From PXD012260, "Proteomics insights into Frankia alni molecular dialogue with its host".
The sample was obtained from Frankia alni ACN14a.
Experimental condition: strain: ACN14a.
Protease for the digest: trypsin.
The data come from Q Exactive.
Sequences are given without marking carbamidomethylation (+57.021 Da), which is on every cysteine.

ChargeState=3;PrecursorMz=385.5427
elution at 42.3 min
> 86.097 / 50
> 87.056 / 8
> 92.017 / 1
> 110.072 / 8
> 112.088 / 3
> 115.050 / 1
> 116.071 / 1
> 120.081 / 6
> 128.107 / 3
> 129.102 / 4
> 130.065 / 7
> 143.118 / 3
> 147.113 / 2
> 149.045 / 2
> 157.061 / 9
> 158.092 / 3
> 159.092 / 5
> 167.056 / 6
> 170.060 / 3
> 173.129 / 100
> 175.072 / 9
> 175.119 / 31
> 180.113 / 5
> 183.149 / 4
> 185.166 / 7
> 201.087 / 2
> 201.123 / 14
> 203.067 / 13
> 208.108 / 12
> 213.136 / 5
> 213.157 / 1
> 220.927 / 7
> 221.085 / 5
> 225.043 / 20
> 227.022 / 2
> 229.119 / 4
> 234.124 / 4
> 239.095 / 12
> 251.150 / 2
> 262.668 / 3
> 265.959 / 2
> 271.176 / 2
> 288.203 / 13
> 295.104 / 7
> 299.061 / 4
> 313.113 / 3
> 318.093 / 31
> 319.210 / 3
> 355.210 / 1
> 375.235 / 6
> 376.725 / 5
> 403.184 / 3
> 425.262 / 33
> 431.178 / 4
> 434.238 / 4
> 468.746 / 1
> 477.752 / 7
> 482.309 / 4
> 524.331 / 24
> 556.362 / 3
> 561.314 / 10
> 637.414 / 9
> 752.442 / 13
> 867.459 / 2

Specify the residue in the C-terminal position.
R, arginine.

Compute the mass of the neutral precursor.
1153.606 Da, where the mass equals 3 times (m/z − 1.00728).

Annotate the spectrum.
y1 = 175.12, y2 = 288.20, y3 = 425.26, y3²⁺ = 213.14, y4 = 524.33, y4²⁺ = 262.67, y5 = 637.41, y5²⁺ = 319.21, y6 = 752.44, y6²⁺ = 376.73, y7 = 867.46, y7²⁺ = 434.24, y8²⁺ = 477.75, b2 = 201.12, b4 = 403.18, y1-NH3 = 158.09, y2-NH3 = 271.18, y8-H2O²⁺ = 468.75, a2 = 173.13, SD-CO internal = 175.07, SD internal = 203.07, DL internal = 229.12, HL internal = 251.15, SDD internal = 318.09, LSDD internal = 431.18, immonium L/I = 86.10, immonium H = 110.07, immonium R-NH3 = 112.09

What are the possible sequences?
  SLSDDLVHLR	99%